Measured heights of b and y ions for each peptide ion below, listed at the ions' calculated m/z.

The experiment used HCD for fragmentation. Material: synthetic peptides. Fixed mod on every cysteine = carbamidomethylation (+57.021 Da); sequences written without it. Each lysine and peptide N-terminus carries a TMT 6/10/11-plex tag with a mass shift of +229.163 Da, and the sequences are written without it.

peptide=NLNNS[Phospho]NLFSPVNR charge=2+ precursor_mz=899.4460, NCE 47
175.119 50 y1
289.162 10 y2
344.213 100 b1
388.230 2 y3
457.297 29 b2
485.283 27 y4
571.340 29 b3
572.315 16 y5
685.383 16 b4
719.383 10 y6
832.468 3 y7
946.510 4 y8

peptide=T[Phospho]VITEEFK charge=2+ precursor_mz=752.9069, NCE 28
376.276 54 y1
411.184 100 b1
510.253 22 b2
523.344 66 y2
623.337 61 b3
652.387 44 y3
781.429 34 y4
853.427 12 b5
882.477 83 y5
982.470 11 b6
995.561 63 y6
1094.630 73 y7
1129.538 7 b7

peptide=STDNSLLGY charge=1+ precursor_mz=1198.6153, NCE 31
317.202 8 b1
418.250 9 b2
533.277 60 b3
647.320 29 b4
734.352 73 b5
847.436 100 b6
960.520 69 b7
1017.541 42 b8

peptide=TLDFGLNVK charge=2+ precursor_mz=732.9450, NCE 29
331.218 21 b1
376.276 30 y1
444.302 17 b2
475.344 11 y2
559.329 100 b3
589.387 17 y3
702.471 5 y4
706.397 14 b4
759.493 25 y5
763.419 7 b5
876.503 13 b6
906.561 82 y6
990.546 14 b7
1021.588 17 y7
1089.614 18 b8
1134.672 15 y8

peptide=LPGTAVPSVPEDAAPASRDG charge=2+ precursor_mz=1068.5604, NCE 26
343.254 100 b1
434.199 2 y4
440.307 2 b2
497.328 2 b3
598.376 5 b4
602.289 8 y6
669.413 11 b5
673.326 3 y7
744.363 42 y8
768.482 53 b6
859.390 6 y9
897.437 42 y19 2+
973.531 3 b18 2+
1031.044 21 b19 2+
1051.635 17 b9
1085.486 20 y11
1277.730 3 b11
1368.639 41 y14
1392.757 15 b12
1467.707 4 y15
1534.831 3 b14
1793.866 19 y19

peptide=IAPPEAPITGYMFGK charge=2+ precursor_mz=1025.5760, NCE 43
343.254 100 b1
376.276 14 y1
414.291 67 b2
433.297 29 y2
511.344 6 b3
580.366 22 y3
711.406 14 y4
737.440 8 b5
808.477 5 b6
818.934 1 y13 2+
874.469 5 y5
931.491 11 y6
1032.539 12 y7
1145.623 2 y8
1242.675 10 y9
1313.713 3 y10
1539.808 2 y12
1636.861 1 y13

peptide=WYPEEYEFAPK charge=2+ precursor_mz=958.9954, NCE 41
376.276 23 y1
416.250 78 b1
473.328 100 y2
544.366 17 y3
579.313 38 b2
691.434 8 y4
805.408 7 b4
820.477 4 y5
934.451 13 b5
983.540 2 y6
1097.514 5 b6
1112.583 1 y7
1226.557 7 b7
1338.678 3 y9
1373.625 2 b8

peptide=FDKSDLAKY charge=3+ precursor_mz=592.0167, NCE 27
377.239 3 b1
425.265 4 b3 2+
468.781 2 b4 2+
492.266 15 b2
526.295 100 b5 2+
539.339 4 y2
582.837 11 b6 2+
610.376 7 y3
618.355 6 b7 2+
641.892 33 y7 2+
699.406 9 y8 2+
723.460 51 y4
838.487 3 y5
925.519 4 y6

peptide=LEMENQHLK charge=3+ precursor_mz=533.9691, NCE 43
313.713 14 y3 2+
343.254 22 b1
376.276 100 y1
472.297 68 b2
489.360 95 y2
556.274 1 b7 2+
603.337 33 b3
626.419 17 y3
732.380 32 b4
846.423 20 b5
974.481 9 b6

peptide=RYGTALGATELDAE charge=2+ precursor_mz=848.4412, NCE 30
148.060 4 y1
219.098 5 y2
334.124 1 y3
386.271 2 b1
447.209 2 y4
474.777 2 b7 2+
510.295 3 b8 2+
560.819 5 b9 2+
625.341 34 b10 2+
681.883 13 b11 2+
739.396 100 b12 2+
774.915 19 b13 2+
778.441 2 b5
891.525 3 b6
948.546 1 b7
1019.584 2 b8
1120.631 1 b9
1249.674 3 b10
1362.758 1 b11